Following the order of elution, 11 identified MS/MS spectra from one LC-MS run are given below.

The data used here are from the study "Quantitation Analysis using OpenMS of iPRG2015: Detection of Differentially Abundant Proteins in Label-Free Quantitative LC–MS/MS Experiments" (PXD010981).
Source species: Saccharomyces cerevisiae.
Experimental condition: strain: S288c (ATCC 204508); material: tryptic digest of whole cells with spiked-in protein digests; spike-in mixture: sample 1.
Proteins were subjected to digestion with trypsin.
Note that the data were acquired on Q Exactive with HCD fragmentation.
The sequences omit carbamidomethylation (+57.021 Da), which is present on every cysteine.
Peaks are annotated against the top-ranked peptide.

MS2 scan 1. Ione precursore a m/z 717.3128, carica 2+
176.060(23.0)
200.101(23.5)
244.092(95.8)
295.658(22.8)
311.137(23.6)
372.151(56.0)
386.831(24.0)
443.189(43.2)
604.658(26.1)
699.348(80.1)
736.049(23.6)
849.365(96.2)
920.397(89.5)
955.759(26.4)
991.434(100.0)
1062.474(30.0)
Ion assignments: 200.101 QA internal | 244.092 b_2 | 372.151 b_3 | 443.189 b_4 | 849.365 y_8 | 920.397 y_9 | 991.434 y_10 | 1062.474 y_11
Putative peptide: DQQAAAGNSSQDNK
Reliability: strong, 90%
Also possible: none in contention

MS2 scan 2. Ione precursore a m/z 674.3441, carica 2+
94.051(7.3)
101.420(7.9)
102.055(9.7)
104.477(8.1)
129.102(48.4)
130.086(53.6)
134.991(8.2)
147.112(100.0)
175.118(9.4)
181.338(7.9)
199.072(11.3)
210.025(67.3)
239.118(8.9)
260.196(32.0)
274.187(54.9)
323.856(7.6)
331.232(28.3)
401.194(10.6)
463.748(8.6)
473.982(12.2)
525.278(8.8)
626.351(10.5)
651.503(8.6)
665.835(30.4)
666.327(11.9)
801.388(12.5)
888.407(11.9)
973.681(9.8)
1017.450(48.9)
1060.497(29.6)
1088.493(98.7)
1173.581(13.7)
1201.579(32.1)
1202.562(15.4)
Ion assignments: 102.055 Imm-E | 129.102 y_1-H2O | 130.086 y_1-NH3 | 147.112 y_1 | 260.196 y_2 | 331.232 y_3 | 401.194 b_7++ | 665.835 prec-NH3++ | 801.388 b_7 | 888.407 b_8 | 1017.450 b_9 | 1060.497 a_10 | 1088.493 b_10 | 1173.581 y_11-H2O | 1201.579 b_11
Putative peptide: RTTQENASEAIK
Reliability: strong, 90%
Also possible: none in contention

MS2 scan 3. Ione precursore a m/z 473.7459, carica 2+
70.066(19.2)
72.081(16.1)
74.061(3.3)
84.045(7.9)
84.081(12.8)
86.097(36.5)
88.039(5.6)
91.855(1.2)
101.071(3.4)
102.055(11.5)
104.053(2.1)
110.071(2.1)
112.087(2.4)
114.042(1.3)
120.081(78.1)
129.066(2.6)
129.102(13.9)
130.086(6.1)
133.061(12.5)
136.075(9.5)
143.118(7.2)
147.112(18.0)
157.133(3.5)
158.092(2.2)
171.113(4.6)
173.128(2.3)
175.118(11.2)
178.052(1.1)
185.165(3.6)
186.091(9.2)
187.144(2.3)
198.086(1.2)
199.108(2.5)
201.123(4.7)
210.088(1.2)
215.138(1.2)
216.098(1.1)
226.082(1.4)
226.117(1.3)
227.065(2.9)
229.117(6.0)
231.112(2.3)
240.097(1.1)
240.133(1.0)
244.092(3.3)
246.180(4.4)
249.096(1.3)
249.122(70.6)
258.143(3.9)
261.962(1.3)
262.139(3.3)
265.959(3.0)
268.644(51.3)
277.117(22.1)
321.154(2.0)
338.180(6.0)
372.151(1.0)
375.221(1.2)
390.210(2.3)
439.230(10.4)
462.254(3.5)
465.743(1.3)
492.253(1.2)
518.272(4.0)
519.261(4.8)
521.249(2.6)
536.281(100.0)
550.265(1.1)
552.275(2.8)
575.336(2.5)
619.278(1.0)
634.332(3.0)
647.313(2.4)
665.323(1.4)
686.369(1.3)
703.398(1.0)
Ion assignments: 84.045 Imm-Q-NH3 | 84.081 Imm-K-NH3 | 86.097 Imm-L/I | 88.039 a_1 | 101.071 Imm-Q | 129.102 y_1-H2O | 130.086 y_1-NH3 | 147.112 y_1 | 216.098 a_2 | 226.082 b_2-H2O | 227.065 b_2-NH3 | 244.092 b_2 | 262.139 y_2 | 372.151 b_3 | 375.221 y_3 | 462.254 y_4 | 575.336 y_5 | 686.369 y_6-NH3 | 703.398 y_6
Putative peptide: DQQLSIDK
Reliability: strong, 90%
Also possible: none in contention

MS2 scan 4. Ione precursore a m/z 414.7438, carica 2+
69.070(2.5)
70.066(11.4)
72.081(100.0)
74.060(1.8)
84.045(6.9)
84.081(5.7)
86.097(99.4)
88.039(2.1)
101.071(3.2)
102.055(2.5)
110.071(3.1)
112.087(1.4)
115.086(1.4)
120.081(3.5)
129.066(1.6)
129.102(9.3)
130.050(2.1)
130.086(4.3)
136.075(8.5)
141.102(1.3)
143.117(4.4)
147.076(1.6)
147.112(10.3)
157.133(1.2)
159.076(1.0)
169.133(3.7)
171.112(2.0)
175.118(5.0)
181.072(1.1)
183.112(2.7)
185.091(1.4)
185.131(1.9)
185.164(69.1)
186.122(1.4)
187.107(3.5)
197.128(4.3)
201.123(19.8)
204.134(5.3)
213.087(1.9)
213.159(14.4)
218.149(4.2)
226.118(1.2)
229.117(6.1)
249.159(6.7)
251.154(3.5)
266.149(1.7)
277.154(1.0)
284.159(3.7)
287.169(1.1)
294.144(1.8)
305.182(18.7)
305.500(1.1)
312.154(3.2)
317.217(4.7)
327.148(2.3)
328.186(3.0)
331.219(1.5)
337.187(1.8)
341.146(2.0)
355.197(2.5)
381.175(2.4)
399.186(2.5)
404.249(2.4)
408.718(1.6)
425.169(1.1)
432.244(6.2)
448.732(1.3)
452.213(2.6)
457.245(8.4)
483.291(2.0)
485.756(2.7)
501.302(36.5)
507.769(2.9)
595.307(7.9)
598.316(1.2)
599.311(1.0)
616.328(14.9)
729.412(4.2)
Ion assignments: 70.066 Imm-P | 72.081 Imm-V | 84.081 Imm-K-NH3 | 86.097 Imm-L/I | 88.039 Imm-D | 129.102 y_1-H2O | 130.086 y_1-NH3 | 147.112 y_1 | 159.076 SA internal | 169.133 PV-CO internal | 185.091 DP-CO internal | 185.164 a_2 | 187.107 VS internal | 197.128 PV internal | 201.123 y_2-NH3 | 213.087 DP internal | 213.159 b_2 | 218.149 y_2 | 229.117 LD internal | 251.154 y_5++ | 266.149 PVS-H2O internal | 284.159 PVS internal | 287.169 y_3-H2O | 305.182 y_3 | 312.154 DPV internal | 328.186 b_3 | 355.197 PVSA internal | 399.186 DPVS internal | 404.249 y_4 | 483.291 y_5-H2O | 501.302 y_5 | 598.316 y_6-H2O | 616.328 y_6 | 729.412 y_7
Putative peptide: VLDPVSAK
Reliability: very strong, 99%
Also possible: none in contention

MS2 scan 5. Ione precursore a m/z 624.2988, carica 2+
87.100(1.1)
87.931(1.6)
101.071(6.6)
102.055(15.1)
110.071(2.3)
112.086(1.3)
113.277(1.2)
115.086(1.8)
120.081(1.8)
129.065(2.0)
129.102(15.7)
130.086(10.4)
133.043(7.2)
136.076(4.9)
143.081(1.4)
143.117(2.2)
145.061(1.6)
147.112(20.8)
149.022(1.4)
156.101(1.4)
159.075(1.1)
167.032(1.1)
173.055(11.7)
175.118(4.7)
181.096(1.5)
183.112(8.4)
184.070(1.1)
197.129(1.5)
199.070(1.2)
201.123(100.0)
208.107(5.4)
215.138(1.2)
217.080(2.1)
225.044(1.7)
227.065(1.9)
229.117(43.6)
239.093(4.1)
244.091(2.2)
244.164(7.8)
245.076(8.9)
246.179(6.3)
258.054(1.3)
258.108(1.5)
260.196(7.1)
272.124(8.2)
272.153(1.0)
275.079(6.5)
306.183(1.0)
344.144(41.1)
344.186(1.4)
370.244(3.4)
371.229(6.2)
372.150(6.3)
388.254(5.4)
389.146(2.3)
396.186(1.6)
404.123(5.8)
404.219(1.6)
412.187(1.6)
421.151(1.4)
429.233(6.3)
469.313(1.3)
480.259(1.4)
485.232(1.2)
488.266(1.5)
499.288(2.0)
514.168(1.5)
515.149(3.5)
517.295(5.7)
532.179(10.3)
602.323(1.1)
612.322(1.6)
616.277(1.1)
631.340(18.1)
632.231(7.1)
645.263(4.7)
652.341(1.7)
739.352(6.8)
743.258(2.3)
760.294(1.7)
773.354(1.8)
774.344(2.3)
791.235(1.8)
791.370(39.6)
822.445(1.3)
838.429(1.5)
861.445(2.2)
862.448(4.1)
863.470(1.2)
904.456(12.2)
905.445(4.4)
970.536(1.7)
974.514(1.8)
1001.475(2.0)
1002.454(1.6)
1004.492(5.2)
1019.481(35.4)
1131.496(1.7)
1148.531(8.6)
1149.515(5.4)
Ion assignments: 101.071 Imm-Q | 102.055 Imm-E | 129.102 y_1-H2O | 130.086 y_1-NH3 | 133.043 Imm-C(cam) | 147.112 y_1 | 201.123 a_2 | 217.080 ED-CO internal | 227.065 ED-H2O internal | 229.117 b_2 | 244.091 NE internal | 245.076 ED internal | 258.108 EQ internal | 260.196 y_2 | 275.079 CN internal | 344.144 b_3 | 370.244 y_3-H2O | 371.229 y_3-NH3 | 372.150 NEQ internal | 388.254 y_3 | 389.146 DIC internal | 396.186 y_6++ | 404.123 CNE internal | 485.232 NEQI internal | 499.288 y_4-H2O | 517.295 y_4 | 532.179 CNEQ internal | 631.340 y_5 | 773.354 y_6-H2O | 774.344 y_6-NH3 | 791.370 y_6 | 904.456 y_7 | 1001.475 y_8-H2O | 1002.454 y_8-NH3 | 1019.481 y_8 | 1131.496 y_9-NH3 | 1148.531 y_9
Putative peptide: VEDICNEQIK
Reliability: very strong, 99%
Also possible: none in contention

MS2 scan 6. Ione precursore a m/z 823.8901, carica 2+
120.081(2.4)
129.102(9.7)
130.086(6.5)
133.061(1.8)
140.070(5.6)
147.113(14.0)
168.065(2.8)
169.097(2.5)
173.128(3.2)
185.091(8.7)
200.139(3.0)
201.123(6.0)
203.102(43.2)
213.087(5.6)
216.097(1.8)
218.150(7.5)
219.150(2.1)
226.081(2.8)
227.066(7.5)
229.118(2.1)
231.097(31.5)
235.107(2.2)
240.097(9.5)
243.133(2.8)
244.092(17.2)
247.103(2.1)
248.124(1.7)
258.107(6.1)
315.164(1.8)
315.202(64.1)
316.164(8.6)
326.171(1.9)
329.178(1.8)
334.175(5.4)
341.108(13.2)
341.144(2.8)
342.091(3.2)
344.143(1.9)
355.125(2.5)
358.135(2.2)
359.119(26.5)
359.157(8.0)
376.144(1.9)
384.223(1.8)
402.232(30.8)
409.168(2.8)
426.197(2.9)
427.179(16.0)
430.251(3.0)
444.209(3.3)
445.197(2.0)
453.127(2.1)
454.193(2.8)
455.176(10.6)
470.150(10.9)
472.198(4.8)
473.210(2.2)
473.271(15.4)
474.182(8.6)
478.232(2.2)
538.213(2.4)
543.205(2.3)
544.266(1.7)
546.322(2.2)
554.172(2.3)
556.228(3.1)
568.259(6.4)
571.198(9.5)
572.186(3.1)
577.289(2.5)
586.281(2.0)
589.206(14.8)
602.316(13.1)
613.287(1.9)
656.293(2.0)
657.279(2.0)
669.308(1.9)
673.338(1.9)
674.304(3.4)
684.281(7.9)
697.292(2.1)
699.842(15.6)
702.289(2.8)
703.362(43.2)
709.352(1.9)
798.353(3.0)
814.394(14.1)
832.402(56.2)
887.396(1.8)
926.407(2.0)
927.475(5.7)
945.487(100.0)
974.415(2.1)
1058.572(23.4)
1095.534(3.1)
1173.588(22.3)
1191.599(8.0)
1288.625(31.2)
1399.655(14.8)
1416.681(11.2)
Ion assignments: 129.102 y_1-H2O | 130.086 y_1-NH3 | 147.113 y_1 | 169.097 PA internal | 185.091 SP internal | 200.139 y_2-H2O | 201.123 y_2-NH3 | 203.102 a_2 | 213.087 b_2-H2O | 216.097 QD-CO internal | 218.150 y_2 | 229.118 DI internal | 231.097 b_2 | 240.097 EQ-H2O internal | 243.133 LE internal | 244.092 QD internal | 258.107 EQ internal | 315.202 y_3 | 341.144 b_3-H2O | 344.143 DDI internal | 359.119 QDD internal | 359.157 b_3 | 384.223 y_4-H2O | 402.232 y_4 | 473.271 y_5 | 474.182 b_4 | 571.198 b_5-H2O | 572.186 b_5-NH3 | 589.206 b_5 | 602.316 y_6 | 684.281 b_6-H2O | 699.842 y_13-H2O++ | 702.289 b_6 | 703.362 y_7 | 798.353 b_7-NH3 | 814.394 y_8-H2O | 832.402 y_8 | 926.407 b_8-H2O | 927.475 y_9-H2O | 945.487 y_9 | 1058.572 y_10 | 1173.588 y_11 | 1288.625 y_12 | 1399.655 y_13-NH3 | 1416.681 y_13
Putative peptide: TEQDDILETEASPAK
Reliability: very strong, 99%
Also possible: none in contention

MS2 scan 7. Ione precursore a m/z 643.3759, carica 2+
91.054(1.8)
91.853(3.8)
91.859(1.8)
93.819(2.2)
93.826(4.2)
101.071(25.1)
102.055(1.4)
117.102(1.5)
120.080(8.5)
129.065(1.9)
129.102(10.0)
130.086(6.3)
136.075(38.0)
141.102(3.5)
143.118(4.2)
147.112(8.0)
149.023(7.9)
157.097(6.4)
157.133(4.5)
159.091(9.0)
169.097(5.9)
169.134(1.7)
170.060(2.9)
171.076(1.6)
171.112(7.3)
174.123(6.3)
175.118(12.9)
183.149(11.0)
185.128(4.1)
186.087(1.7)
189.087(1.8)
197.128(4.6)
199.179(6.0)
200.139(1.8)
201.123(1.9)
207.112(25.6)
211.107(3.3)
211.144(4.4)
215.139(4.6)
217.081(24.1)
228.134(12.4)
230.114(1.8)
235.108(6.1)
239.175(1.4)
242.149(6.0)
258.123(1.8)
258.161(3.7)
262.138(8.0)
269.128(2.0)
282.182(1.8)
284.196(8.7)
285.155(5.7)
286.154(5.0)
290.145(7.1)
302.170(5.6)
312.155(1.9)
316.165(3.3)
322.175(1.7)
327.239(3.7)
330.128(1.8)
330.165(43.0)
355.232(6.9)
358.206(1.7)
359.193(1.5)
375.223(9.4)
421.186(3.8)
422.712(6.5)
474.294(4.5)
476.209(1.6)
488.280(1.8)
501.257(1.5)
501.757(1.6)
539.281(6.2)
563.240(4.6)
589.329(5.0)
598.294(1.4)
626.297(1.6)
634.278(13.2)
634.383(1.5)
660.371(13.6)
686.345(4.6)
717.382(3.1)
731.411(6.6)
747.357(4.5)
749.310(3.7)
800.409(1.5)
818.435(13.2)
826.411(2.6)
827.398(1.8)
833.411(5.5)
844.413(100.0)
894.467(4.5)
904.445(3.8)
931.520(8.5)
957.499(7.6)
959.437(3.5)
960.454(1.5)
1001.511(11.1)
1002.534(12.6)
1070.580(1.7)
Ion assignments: 101.071 Imm-Q | 129.102 y_1-H2O | 130.086 y_1-NH3 | 143.118 a_2 | 147.112 y_1 | 171.112 b_2 | 284.196 b_3 | 327.239 a_4 | 355.232 b_4 | 359.193 y_6++ | 488.280 y_4 | 589.329 y_5 | 717.382 y_6 | 818.435 y_7 | 931.520 y_8
Putative peptide: IGIALTQTNNIK
Reliability: strong, 90%
Also possible: none in contention
Further peaks fit a co-eluting peptide: TDIIPIASGEDR (2+, m/z 643.83): 175.118 y_1 | 217.081 b_2 | 290.145 y_2 | 330.165 b_3 | 476.209 y_4 | 563.240 y_5 | 634.278 y_6 | 747.357 y_7 | 844.413 y_8 | 957.499 y_9 | 1070.580 y_10

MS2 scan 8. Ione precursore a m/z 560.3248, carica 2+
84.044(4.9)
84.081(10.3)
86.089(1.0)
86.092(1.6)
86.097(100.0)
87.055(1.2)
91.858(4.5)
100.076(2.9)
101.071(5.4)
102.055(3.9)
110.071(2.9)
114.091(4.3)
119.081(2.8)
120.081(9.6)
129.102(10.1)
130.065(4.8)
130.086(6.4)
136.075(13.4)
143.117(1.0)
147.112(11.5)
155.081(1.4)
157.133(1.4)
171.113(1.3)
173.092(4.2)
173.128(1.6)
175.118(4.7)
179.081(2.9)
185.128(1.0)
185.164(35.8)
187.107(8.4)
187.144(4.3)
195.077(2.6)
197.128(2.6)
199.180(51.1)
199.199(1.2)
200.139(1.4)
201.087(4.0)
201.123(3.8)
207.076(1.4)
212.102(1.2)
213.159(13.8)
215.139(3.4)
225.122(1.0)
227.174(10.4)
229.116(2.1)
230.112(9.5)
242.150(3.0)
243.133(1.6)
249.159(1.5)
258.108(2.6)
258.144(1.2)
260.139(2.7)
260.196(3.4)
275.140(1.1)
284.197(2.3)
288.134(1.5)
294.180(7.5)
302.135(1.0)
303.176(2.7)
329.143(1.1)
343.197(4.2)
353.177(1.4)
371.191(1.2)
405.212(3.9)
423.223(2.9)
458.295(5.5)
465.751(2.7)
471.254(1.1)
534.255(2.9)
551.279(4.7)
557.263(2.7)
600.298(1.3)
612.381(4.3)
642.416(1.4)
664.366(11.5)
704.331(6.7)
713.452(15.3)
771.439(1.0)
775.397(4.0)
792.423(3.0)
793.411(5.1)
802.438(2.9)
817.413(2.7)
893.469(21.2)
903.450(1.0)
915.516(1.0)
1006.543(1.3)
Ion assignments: 84.044 Imm-E-H2O | 84.081 Imm-K-NH3 | 86.097 Imm-L/I | 101.071 Imm-Q | 102.055 Imm-E | 120.081 Imm-F | 129.102 y_1-H2O | 130.086 y_1-NH3 | 147.112 y_1 | 187.144 IT-CO internal | 197.128 IT-H2O internal | 199.180 a_2 | 212.102 TQ-H2O internal | 215.139 IT internal | 227.174 b_2 | 230.112 TQ internal | 242.150 QL internal | 258.108 QE internal | 294.180 y_2 | 343.197 ITQ internal | 371.191 LQE internal | 405.212 y_3-H2O | 423.223 y_3 | 471.254 TQLQ internal | 534.255 y_4-NH3 | 551.279 y_4 | 664.366 y_5 | 775.397 y_6-NH3 | 792.423 y_6 | 893.469 y_7 | 1006.543 y_8
Putative peptide: LITQLQEFK
Reliability: very strong, 99%
Also possible: none in contention

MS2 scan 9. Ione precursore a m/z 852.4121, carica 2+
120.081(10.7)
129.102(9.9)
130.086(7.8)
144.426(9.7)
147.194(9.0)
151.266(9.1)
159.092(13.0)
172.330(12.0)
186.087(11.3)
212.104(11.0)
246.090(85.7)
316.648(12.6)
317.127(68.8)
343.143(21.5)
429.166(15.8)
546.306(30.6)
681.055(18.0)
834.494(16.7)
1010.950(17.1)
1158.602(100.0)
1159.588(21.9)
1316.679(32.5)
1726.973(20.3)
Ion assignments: 129.102 y_1-H2O | 130.086 y_1-NH3 | 159.092 Imm-W | 186.087 NA internal | 246.090 b_2 | 317.127 b_3 | 546.306 y_4 | 1158.602 y_9 | 1316.679 y_11
Putative peptide: MNAAGTPDTWINWVK
Reliability: strong, 90%
Also possible: none in contention

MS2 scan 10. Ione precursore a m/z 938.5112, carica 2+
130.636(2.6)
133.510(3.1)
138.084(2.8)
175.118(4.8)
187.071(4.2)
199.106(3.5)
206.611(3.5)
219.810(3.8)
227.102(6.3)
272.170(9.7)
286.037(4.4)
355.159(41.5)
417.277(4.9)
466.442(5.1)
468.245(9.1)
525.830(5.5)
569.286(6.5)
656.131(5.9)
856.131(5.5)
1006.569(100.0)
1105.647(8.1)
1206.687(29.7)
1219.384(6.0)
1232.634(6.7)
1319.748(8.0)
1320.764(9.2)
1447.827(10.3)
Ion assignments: 175.118 y_1 | 199.106 TP internal | 227.102 PE internal | 272.170 y_2 | 355.159 PEQ internal | 468.245 PEQI internal | 1006.569 y_8 | 1105.647 y_9 | 1206.687 y_10 | 1319.748 y_11 | 1447.827 y_12
Putative peptide: TTPEQITVPTYIFIPR
Reliability: strong, 90%
Also possible: none in contention

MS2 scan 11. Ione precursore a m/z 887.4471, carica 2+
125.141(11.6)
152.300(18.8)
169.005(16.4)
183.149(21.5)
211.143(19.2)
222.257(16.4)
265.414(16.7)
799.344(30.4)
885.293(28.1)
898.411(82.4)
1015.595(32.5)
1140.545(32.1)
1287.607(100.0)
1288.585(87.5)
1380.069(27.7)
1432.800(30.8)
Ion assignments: 183.149 PL-CO internal | 211.143 PL internal | 799.344 y_6 | 898.411 y_7 | 1140.545 y_9 | 1287.607 y_10
Putative peptide: LYPLFEIVSNEMYR
Reliability: strong, 90%
Also possible: none in contention